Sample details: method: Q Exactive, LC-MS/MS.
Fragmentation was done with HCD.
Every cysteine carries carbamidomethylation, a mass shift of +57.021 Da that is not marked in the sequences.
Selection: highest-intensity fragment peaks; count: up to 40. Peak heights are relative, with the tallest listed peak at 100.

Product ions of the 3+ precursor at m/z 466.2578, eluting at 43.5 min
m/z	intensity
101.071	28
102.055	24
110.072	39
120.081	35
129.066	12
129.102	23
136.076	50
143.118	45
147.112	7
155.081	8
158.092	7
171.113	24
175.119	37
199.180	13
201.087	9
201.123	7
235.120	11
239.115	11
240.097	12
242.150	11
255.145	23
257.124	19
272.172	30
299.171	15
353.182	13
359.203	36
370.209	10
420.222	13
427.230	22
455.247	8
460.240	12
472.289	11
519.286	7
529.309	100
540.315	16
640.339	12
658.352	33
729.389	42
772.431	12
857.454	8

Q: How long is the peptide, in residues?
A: Length: 13 residues.

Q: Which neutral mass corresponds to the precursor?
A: Taking the proton mass 1.00728 off the m/z and then multiplying by 3 gives 1395.752 Da.

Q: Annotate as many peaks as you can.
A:
  175.119 y1
  272.172 y2
  359.203 y3
  472.289 y4
  529.309 y5
  658.352 y6
  729.389 y7
  857.454 y8
  171.113 b2
  299.171 b3
  427.230 b4
  540.315 b5
  158.092 y1-NH3
  255.145 y2-NH3
  640.339 y6-H2O
  420.222 y8-H2O++
  143.118 a2
  201.087 AE internal
  201.123 LS internal
  242.150 QL internal
  257.124 QQ internal
  370.209 QQL internal
  101.071 Imm-Q
  102.055 Imm-E

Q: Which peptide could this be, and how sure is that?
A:
- AVQQLQAEGLSPR - 0.99

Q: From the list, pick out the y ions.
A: y1, y2, y3, y4, y5, y6, y7 and y8.

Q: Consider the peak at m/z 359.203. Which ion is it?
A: Ion y3 is the peak at m/z 359.203: the last 3 residues (SPR), charge 1+.